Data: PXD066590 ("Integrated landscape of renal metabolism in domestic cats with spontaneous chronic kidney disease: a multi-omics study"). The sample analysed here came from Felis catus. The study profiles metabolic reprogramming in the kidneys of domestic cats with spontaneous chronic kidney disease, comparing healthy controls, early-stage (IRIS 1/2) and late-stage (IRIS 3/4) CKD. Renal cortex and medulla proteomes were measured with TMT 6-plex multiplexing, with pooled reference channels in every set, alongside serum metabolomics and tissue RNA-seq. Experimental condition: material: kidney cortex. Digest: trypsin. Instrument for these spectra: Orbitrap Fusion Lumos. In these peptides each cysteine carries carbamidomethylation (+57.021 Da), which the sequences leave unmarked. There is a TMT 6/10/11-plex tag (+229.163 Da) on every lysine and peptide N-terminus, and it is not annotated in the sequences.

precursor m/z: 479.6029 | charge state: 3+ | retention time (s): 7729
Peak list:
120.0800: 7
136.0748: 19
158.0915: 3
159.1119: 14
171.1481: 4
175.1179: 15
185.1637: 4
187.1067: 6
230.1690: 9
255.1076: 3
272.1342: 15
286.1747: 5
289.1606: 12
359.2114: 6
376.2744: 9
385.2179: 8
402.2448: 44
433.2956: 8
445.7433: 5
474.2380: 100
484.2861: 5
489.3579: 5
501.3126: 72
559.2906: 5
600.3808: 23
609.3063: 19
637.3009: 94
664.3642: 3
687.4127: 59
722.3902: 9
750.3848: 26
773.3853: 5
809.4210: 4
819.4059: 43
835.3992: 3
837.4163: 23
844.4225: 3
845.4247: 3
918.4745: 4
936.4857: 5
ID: EDYLSVVLNR
Match confidence: almost certain, 99%
Elemental formula: C61[13C]4H106N15[15N]O20
Calculated monoisotopic mass: 1435.7874 Da
Error: -0.4 ppm
From protein: Albumin (ALB, P49064)
Position in protein: 474-483
Measured neutral mass: 1435.787 Da
Order not fixed by the main ion series: none
Assigned peaks: 474.24 is b2; 637.30 is b3; 501.31 is y4; 687.41 is y6; 402.24 is y3; 819.41 is b5-H2O; 750.38 is b4; 837.42 is b5; 600.38 is y5; 609.31 is a3; 136.07 is imm Y; 272.13 is y2-NH3; 175.12 is y1; 159.11 is SV-CO internal; 289.16 is y2; 722.39 is a4; 230.17 is tag ion; 385.22 is y3-NH3; 359.21 is b1; 187.11 is SV internal; 286.17 is SVV internal; 936.49 is b6; 484.29 is y4-NH3; 809.42 is a5; 918.47 is b6-H2O; 158.09 is y1-NH3